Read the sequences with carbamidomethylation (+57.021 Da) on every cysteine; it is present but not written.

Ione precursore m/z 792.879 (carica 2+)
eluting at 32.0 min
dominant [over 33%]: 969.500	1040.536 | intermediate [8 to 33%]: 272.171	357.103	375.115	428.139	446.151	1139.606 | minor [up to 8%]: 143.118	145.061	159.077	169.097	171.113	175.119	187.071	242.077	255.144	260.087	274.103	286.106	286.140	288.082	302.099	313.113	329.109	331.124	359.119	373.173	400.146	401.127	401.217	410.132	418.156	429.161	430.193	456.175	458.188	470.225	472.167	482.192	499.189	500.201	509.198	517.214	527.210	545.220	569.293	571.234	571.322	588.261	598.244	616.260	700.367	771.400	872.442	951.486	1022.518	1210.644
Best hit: SGDDAVAPTAEAVEPR (confidence 99%)
PTMs: none; Calculated monoisotopic mass: 1583.7427 Da; Intensity explained: 88%; Measured neutral mass: 1583.743 Da; Order taken from the database: S1-G2, A12-V13
Ion assignments:
175.12,y1
272.17,y2
401.22,y3
571.32,y5
700.37,y6
771.40,y7
872.44,y8
969.50,y9
1040.54,y10
1139.61,y11
1210.64,y12
145.06,b2
260.09,b3
375.12,b4
446.15,b5
545.22,b6
616.26,b7
255.14,y2-NH3
951.49,y9-H2O
1022.52,y10-H2O
242.08,b3-H2O
357.10,b4-H2O
428.14,b5-H2O
527.21,b6-H2O
598.24,b7-H2O
418.16,a5
588.26,a7
143.12,int(AV-CO)
159.08,int(DA-CO)
169.10,int(AP)
171.11,int(AV)
187.07,int(DA)
286.14,int(DAV)
288.08,int(GDD)
302.10,int(DDA)
359.12,int(GDDA)
373.17,int(TAEA)
470.23,int(PTAEA)
569.29,int(PTAEAV)

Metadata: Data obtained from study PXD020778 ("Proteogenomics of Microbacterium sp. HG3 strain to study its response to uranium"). Source species: Microbacterium sp. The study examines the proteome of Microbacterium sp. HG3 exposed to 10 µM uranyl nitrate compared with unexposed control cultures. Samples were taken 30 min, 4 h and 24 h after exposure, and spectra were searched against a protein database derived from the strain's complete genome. Recorded for this sample: strain: HG3. Peptides were produced with trypsin as the protease. Acquired on Q Exactive HF.